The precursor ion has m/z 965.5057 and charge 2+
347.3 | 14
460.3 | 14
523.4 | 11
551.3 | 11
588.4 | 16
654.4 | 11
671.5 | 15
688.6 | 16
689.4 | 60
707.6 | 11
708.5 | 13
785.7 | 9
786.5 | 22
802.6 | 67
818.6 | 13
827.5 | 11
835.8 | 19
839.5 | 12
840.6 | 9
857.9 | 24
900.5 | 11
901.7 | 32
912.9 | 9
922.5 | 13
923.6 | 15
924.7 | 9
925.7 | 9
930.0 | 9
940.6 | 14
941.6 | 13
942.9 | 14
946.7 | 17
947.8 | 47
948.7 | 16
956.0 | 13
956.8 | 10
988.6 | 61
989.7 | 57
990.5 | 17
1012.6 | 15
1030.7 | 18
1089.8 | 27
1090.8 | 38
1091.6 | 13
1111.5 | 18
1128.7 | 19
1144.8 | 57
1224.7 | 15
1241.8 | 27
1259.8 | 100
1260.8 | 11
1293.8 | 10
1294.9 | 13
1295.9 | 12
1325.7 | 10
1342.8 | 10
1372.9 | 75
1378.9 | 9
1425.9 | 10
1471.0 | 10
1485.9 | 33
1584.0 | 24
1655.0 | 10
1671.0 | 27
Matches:
1. MQGQLLDNEVLTQIAEK - 0.99
Modifications: none
Calculated monoisotopic mass: 1928.9877 Da
Precursor mass error: +4.7 ppm
Bond coverage: 13 of 16
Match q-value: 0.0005
Protein match: Glyoxal reductase (yvgN, O32210)
Organism: Bacillus subtilis
Observed mass: 1928.997 Da
Residues the ladder does not order: M1-Q2, G3-Q4, E16-K17
Fragment assignments:
347.3,y3 +AEK
460.3,y4 +I
588.4,y5 +Q
689.4,y6 +T
802.6,y7 +L
901.7,y8 +V
1030.7,y9 +E
1144.8,y10 +N
1259.8,y11 +D
1372.9,y12 +L
1485.9,y13 +L
1671.0,y15 +GQ
671.5,b6
786.5,b7 +D
900.5,b8 +N
1128.7,b10 +EV
1241.8,b11 +L
1342.8,b12 +T
1471.0,b13 +Q
1584.0,b14 +I
1655.0,b15 +A
654.4,b6-NH3
1012.6,b9-NH3
1224.7,b11-NH3
1325.7,b12-NH3
1260.8,y11 13C

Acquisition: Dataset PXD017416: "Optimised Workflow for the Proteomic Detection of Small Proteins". The origin of the sample is Bacillus subtilis subsp. subtilis str. 168. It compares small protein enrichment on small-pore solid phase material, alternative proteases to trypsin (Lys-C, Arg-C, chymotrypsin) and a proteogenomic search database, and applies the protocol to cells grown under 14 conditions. The sample: strain: 168 trp+; material: cells; extract: trypsin digest; method: LTQ Orbitrap Elite, CID. The peptides come from proteins digested with trypsin. For these spectra the fragmentation method was CID. Fragments were measured at unit resolution, so match them within 0.5 m/z.